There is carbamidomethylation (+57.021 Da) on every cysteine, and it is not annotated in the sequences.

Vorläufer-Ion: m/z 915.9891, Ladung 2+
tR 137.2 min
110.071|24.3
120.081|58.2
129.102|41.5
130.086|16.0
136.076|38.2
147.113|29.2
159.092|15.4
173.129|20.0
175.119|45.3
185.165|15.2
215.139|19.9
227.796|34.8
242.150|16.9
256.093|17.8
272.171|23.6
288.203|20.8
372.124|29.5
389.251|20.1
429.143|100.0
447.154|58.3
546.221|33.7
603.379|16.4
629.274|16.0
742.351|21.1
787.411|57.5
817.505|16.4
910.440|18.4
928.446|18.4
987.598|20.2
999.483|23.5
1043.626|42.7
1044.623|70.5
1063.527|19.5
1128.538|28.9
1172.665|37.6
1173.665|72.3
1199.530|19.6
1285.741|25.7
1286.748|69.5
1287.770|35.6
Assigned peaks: b4-H2O at 429.143; b4 at 447.154; y1 at 175.119; y10 at 1043.626; y11 at 1172.665; b5 at 546.221; b3-H2O at 372.124; y12 at 1285.741; y2 at 288.203; y3 at 389.251; y5 at 603.379
Peptide: (+42.01)-MDTGVIEGGLNVTLTIR (prob. 90%)
PTMs: acetylation on the N-terminus; Chemical formula: C78H135N21O27S; Calculated monoisotopic mass: 1829.9557 Da; Matched intensity: 33%; Backbone bonds with an ion: 8 of 16; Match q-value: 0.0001; Protein's organism: Mus musculus; Observed mass: 1829.964 Da; Stretches of unproven order: M1-G4, G8-V12, T13-L14

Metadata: The sample comes from Mus musculus. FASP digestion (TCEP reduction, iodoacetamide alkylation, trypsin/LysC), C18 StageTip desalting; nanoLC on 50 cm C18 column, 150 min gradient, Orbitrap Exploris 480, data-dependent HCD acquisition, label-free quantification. The sample was digested using trypsin. Run on Orbitrap Exploris 480, fragmented with HCD.